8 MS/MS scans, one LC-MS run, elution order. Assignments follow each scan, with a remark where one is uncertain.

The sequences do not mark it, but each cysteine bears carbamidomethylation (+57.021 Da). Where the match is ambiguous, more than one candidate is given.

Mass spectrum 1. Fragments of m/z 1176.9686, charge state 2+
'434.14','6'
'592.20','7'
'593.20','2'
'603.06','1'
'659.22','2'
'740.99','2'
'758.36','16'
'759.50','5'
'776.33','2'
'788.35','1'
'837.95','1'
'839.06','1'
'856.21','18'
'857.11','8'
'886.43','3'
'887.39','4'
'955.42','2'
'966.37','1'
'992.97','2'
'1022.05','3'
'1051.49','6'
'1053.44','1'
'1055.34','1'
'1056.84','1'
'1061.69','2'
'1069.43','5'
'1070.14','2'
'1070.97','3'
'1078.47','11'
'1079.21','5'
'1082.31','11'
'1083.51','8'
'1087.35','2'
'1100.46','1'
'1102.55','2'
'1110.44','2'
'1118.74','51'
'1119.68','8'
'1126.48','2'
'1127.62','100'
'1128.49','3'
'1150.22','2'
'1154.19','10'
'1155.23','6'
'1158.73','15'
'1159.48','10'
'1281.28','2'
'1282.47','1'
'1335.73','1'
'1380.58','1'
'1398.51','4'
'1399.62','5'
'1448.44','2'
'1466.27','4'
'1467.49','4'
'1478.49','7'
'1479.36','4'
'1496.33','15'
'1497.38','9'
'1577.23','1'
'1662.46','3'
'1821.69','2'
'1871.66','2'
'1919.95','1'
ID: NHLS(+79.97)PQEGGATPQVPS(+79.97)PCCR via the M+1 peak
How sure: probable, 95%
Alternatives: none
Chemical formula: C89H144N30O37P2S2
Cleavages seen: 5 of 19
Protein's organism: Mus musculus
Order not fixed by the main ion series: N1-E7, G8-A10, T11-Q13, P15-S16, P17-R20
Identified fragments: 434.14 b_4-H3PO4 | 592.20 y_4 | 593.20 y_4 13C | 659.22 b_6-H3PO4 | 758.36 y_6-H3PO4 | 759.50 y_6-H3PO4 13C | 788.35 b_7-H3PO4 | 856.21 y_6 | 857.11 y_6 13C | 886.43 b_7 | 955.42 y_7 | 1082.31 y_9-H3PO4 | 1127.62 p-H3PO4^2+ | 1154.19 b_11-H2O | 1155.23 b_11-H2O 13C | 1281.28 y_10 | 1282.47 y_10 13C | 1398.51 b_14-H3PO4 | 1448.44 y_13-H2O | 1478.49 b_14-H2O | 1479.36 b_14-H2O 13C | 1496.33 b_14 | 1497.38 b_14 13C | 1662.46 b_16-H3PO4 | 1919.95 b_18-H3PO4

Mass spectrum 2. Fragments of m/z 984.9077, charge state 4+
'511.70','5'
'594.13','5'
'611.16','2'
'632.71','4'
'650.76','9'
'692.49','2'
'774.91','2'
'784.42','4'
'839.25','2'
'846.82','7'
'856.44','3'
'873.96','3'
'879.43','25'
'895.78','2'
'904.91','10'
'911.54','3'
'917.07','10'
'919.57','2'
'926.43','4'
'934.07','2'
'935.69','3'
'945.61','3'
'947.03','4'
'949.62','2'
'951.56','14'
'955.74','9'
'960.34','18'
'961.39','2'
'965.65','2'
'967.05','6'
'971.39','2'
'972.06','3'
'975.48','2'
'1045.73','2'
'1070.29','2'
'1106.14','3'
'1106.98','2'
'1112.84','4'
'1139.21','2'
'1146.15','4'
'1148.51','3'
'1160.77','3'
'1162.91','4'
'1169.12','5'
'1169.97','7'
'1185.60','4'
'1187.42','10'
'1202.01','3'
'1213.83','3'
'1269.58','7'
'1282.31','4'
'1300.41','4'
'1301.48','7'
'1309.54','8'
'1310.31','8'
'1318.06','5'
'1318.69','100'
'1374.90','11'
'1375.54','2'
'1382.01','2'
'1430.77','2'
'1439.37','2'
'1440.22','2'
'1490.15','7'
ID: QADVADQQTTELPAENGETENQS(+79.97)PASEEEKEAKS(+79.97)D via the M+1 peak
How sure: possible, 40%
Alternatives: QADVADQQTTELPAENGETENQS(+79.97)PAS(+79.97)EEEKEAKSD via the M+1 peak - unlikely, 35%; QADVADQQTTELPAENGETENQSPAS(+79.97)EEEKEAKS(+79.97)D via the M+1 peak - unlikely, 10%; none of these - unlikely, 15%
The doubt is over which residue is modified.
Protein's organism: Mus musculus
Identified fragments (top candidate): 650.76 b_12^2+ | 879.43 y_23^3+ | 904.91 y_15^2+ | 917.07 y_24^3+ | 1169.97 y_20^2+ | 1187.42 b_11 | 1301.48 y_12-H3PO4 | 1309.54 y_23-H2O^2+ | 1318.69 y_23^2+ | 1374.90 y_24^2+ | 1490.15 y_26^2+

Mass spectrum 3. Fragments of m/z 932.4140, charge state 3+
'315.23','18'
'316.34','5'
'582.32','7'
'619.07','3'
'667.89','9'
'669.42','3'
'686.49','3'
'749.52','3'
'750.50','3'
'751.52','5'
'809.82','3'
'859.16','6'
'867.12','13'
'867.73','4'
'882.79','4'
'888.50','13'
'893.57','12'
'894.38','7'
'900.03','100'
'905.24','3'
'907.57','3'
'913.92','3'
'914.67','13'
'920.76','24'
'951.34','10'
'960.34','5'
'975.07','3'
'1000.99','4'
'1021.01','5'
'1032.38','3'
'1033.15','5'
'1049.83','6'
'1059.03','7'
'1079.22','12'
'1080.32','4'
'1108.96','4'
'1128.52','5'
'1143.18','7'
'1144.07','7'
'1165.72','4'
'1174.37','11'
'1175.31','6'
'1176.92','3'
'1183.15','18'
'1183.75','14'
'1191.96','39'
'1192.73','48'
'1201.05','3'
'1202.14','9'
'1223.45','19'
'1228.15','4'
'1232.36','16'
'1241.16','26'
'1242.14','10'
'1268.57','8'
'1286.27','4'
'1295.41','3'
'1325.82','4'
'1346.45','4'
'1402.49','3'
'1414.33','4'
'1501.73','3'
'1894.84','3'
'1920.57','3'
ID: KPPAPPS(+79.97)PVQSQS(+79.97)PSTNWS(+79.97)PAVPAK
How sure: probable, 85%
Alternatives: none of these - unlikely, 15%
Chemical formula: C115H182N31O44P3
Cleavages seen: 6 of 24
Protein's organism: Mus musculus
Order not fixed by the main ion series: K1-S7, P8-Q10, S11-Q12, P14-S19, P20-V22, P23-K25
Identified fragments: 315.23 y_3 | 582.32 y_6 | 667.89 y_12^2+ | 751.52 y_13^2+ | 809.82 y_15-H3PO4^2+ | 900.03 p-H3PO4^3+ | 913.92 y_16-H2O^2+ | 951.34 b_9 or y_9-H3PO4 | 975.07 b_18-H3PO4^2+ | 1021.01 y_18^2+ | 1032.38 y_9-NH3 | 1079.22 b_10 | 1080.32 b_10 13C | 1144.07 y_20-H2O^2+ | 1191.96 b_22-H3PO4^2+ or b_21^2+ | 1232.36 b_22-H2O^2+ or b_22-NH3^2+ | 1241.16 b_22^2+ | 1501.73 y_13

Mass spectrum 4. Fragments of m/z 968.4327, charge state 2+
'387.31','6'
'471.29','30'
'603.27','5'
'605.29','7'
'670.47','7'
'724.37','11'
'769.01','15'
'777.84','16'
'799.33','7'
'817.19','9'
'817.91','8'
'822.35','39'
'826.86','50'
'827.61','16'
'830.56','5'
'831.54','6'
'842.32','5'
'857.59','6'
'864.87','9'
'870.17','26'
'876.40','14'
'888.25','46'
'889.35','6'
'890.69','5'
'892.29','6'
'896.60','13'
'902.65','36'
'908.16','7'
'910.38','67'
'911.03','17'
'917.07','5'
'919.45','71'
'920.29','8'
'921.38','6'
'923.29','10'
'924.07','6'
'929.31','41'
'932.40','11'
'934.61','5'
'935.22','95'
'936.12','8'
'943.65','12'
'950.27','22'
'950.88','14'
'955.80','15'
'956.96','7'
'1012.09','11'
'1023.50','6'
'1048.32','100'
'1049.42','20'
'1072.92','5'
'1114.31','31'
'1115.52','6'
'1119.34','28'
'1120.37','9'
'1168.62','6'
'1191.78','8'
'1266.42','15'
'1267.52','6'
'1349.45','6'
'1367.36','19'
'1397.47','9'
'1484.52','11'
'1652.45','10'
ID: SPVPASMFAPEPSS(+79.97)PGAAR
How sure: likely, 80%
Alternatives: SPVPASMFAPEPS(+79.97)SPGAAR - unlikely, 20%
The doubt is over which residue is modified.
Protein's organism: Mus musculus
Identified fragments (top candidate): 471.29 y_5 | 724.37 y_8-H3PO4 | 777.84 y_16-H3PO4^2+ | 799.33 b_8-H2O | 817.19 b_8 | 817.91 y_16-H2O^2+ | 822.35 y_8 | 826.86 y_16^2+ | 827.61 y_17-H3PO4^2+ | 870.17 b_9-H2O | 876.40 y_17^2+ | 888.25 b_9 | 889.35 b_9 13C | 919.45 p-H3PO4^2+ | 950.27 y_10-H3PO4 | 1048.32 y_10 | 1049.42 y_10 13C | 1114.31 b_11 | 1119.34 y_11 | 1120.37 y_11 13C | 1168.62 y_12-H3PO4 | 1266.42 y_12 | 1267.52 y_12 13C | 1367.36 b_14-H3PO4 | 1397.47 y_13 | 1484.52 y_14 | 1652.45 y_16

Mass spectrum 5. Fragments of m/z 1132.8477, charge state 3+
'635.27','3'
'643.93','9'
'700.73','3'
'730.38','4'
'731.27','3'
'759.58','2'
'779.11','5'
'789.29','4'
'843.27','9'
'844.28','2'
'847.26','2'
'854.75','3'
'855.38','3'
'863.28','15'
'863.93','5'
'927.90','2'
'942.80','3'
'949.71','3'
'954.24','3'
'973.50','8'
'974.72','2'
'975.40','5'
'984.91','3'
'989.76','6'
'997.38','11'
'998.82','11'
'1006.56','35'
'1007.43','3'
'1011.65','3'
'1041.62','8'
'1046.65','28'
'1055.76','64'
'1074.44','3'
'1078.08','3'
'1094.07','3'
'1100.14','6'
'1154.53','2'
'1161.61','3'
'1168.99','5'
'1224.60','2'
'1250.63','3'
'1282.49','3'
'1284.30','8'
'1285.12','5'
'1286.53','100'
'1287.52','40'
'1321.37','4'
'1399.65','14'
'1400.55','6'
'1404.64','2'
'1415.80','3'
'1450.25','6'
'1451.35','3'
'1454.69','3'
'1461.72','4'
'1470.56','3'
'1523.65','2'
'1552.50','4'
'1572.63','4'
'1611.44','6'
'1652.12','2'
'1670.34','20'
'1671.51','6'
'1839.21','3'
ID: GYES(+79.97)PTLSKDYEGYPASAIPDVQEEDTVVR via the M+1 peak
How sure: possible, 50%
Alternatives: GYESPTLS(+79.97)KDYEGYPASAIPDVQEEDTVVR via the M+1 peak - unlikely, 35%; none of these - unlikely, 15%
The doubt is over which residue is modified.
Identified fragments (top candidate): 643.93 y_11^2+ | 730.38 b_7-H3PO4 | 847.26 y_7 | 863.28 y_16^2+ | 949.71 b_18-H3PO4^2+ | 973.50 y_18^2+ | 975.40 y_8 | 998.82 b_18^2+ | 1006.56 b_19-H3PO4^2+ | 1046.65 b_19-H2O^2+ | 1055.76 b_19^2+ | 1074.44 y_9 | 1161.61 b_21^2+ | 1286.53 y_11 | 1287.52 y_11 13C | 1321.37 b_11 | 1399.65 y_12 | 1400.55 y_12 13C | 1461.72 b_26^2+ | 1523.65 y_27^2+ | 1572.63 b_14-H3PO4

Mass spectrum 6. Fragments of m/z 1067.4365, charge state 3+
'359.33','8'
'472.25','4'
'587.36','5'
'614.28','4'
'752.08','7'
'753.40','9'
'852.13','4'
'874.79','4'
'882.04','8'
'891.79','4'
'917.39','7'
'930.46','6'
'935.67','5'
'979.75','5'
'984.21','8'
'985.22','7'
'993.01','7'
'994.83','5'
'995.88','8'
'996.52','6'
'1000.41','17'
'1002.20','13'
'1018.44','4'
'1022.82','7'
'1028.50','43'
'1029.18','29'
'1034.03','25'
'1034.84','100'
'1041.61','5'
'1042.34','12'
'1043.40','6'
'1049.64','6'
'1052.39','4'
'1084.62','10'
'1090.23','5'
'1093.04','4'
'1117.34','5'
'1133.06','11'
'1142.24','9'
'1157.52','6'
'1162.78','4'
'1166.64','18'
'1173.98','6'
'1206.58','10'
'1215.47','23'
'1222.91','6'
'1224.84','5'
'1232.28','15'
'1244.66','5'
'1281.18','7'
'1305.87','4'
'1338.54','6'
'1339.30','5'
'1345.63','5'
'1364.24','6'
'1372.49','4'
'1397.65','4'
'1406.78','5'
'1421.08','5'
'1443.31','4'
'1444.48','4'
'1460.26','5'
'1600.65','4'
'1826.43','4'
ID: LSLNNDIFEADSDS(+79.97)DQQS(+79.97)DTKEDISPR via the M+1 peak
How sure: unlikely, 25%
Alternatives: LSLNNDIFEADS(+79.97)DSDQQS(+79.97)DTKEDISPR via the M+1 peak - unlikely, 20%; LSLNNDIFEADSDS(+79.97)DQQSDT(+79.97)KEDISPR via the M+1 peak - unlikely, 15%; LSLNNDIFEADS(+79.97)DSDQQSDT(+79.97)KEDISPR via the M+1 peak - unlikely, 10%; none of these - unlikely, 30%
The doubt is over which residue is modified.
Identified fragments (top candidate): 359.33 y_3 | 472.25 y_4 | 587.36 y_5 | 614.28 y_10^2+ | 753.40 b_7-NH3 | 891.79 y_15-H3PO4^2+ | 917.39 b_8 | 984.21 y_16^2+ | 993.01 y_17-H3PO4^2+ | 1000.41 y_25^3+ | 1018.44 a_9 | 1028.50 y_18-H3PO4^2+ or b_9-H2O | 1034.84 p-H3PO4^3+ | 1042.34 y_17^2+ or y_9-H2O | 1093.04 y_19-H3PO4^2+ | 1117.34 b_10 | 1133.06 y_19-H2O^2+ | 1142.24 y_19^2+ | 1166.64 y_20-H3PO4^2+ | 1206.58 y_20-H2O^2+ | 1215.47 y_20^2+ or b_11-NH3 | 1222.91 y_21-H3PO4^2+ | 1232.28 b_11 | 1338.54 y_11-NH3 | 1372.49 b_24-H3PO4^2+ | 1421.08 b_24^2+

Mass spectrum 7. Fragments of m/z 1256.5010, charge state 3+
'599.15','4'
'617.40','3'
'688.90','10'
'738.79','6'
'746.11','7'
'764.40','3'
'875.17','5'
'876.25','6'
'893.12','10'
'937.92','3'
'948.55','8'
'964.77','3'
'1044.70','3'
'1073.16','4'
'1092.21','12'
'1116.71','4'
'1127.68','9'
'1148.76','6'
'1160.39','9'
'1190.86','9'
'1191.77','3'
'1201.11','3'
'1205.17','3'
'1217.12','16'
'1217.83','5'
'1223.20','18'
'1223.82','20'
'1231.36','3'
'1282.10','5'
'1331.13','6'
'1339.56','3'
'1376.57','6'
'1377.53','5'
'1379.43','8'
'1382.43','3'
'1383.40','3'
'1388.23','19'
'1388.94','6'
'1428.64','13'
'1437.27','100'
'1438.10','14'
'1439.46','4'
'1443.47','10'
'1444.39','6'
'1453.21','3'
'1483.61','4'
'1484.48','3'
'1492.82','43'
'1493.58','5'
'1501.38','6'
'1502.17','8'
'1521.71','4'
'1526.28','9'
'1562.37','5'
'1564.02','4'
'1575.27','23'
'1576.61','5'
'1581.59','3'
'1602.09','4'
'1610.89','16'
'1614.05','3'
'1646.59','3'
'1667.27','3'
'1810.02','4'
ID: ETDEAAFEPDYN(+0.98)ES(+79.97)DS(+79.97)ESNVSVKEEEAVASISK via the M+1 peak
How sure: unlikely, 35%
Alternatives: ETDEAAFEPDYNES(+79.97)DS(+79.97)ESNVSVKEEEAVASISK via the M+2 peak - unlikely, 20%; ETDEAAFEPDYNES(+79.97)DSES(+79.97)NVSVKEEEAVASISK via the M+2 peak - unlikely, 15%; ETDEAAFEPDYNES(+79.97)DS(+79.97)ESN(+0.98)VSVKEEEAVASISK via the M+1 peak - unlikely, 10%; none of these - unlikely, 20%
Identified fragments (top candidate): 599.15 b_6-H2O | 617.40 b_6 | 688.90 y_13^2+ | 764.40 b_7 | 893.12 b_8 | 937.92 y_18-H3PO4^2+ | 1127.68 y_20^2+ | 1190.86 y_11 or b_21-H3PO4^2+ | 1201.11 y_22-H3PO4^2+ | 1223.82 p-H3PO4^3+ | 1383.40 b_12 | 1428.64 y_25-H2O^2+ | 1437.27 y_25^2+ | 1453.21 y_26-H3PO4^2+ | 1502.17 y_26^2+ | 1562.37 y_28-H3PO4^2+ | 1581.59 b_14-H3PO4 | 1610.89 y_28^2+ | 1646.59 y_29^2+ | 1667.27 b_29^2+

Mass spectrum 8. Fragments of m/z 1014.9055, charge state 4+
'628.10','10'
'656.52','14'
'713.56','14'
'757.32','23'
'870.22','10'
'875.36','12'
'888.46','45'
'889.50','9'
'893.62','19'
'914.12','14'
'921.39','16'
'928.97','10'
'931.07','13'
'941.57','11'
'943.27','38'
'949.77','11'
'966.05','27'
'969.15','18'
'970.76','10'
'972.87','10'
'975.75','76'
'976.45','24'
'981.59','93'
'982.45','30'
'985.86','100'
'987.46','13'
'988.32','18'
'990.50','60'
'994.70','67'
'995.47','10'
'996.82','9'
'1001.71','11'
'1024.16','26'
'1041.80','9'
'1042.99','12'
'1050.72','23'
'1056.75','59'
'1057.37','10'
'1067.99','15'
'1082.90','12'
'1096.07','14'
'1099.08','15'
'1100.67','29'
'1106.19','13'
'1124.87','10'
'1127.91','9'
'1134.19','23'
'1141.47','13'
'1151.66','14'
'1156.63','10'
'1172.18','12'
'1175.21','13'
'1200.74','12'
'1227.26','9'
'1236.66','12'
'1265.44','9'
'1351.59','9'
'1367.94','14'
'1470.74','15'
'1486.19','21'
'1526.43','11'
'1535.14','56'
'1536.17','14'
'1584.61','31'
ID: IDEPNTPYHNMIGDDEDAYS(+79.97)DS(+79.97)EGNEVMTPDILAK via the M+1 peak
How sure: unlikely, 25%
Alternatives: IDEPNT(+79.97)PYHNMIGDDEDAYS(+79.97)DSEGNEVMTPDILAK via the M+1 peak - unlikely, 20%; IDEPNT(+79.97)PYHNMIGDDEDAYSDS(+79.97)EGNEVMTPDILAK via the M+1 peak - unlikely, 15%; IDEPNTPYHNMIGDDEDAY(+79.97)S(+79.97)DSEGNEVMTPDILAK via the M+1 peak - unlikely, 5%; none of these - unlikely, 35%
The doubt is over which residue is modified.
Identified fragments (top candidate): 656.52 y_6 | 713.56 b_12^2+ | 757.32 y_7 | 888.46 y_8 | 889.50 y_8 13C | 921.39 b_16^2+ | 966.05 y_17-H3PO4^2+ | 987.46 y_9 | 990.50 p-H3PO4^4+ | 1001.71 y_18-H3PO4^2+ | 1042.99 y_27^3+ | 1050.72 y_18^2+ | 1096.07 b_19^2+ | 1470.74 b_25^2+ | 1486.19 b_26-H3PO4^2+ or y_26-H2O^2+ | 1535.14 b_26^2+ | 1584.61 b_27^2+

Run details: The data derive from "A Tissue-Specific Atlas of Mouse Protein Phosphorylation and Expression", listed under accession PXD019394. Organism: Mus musculus. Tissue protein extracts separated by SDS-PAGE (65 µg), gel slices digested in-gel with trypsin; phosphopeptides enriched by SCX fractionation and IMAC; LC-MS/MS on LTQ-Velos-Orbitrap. Enzyme: trypsin. Precursors were fragmented using CID. Fragments were measured at unit resolution, so match them within 0.5 m/z.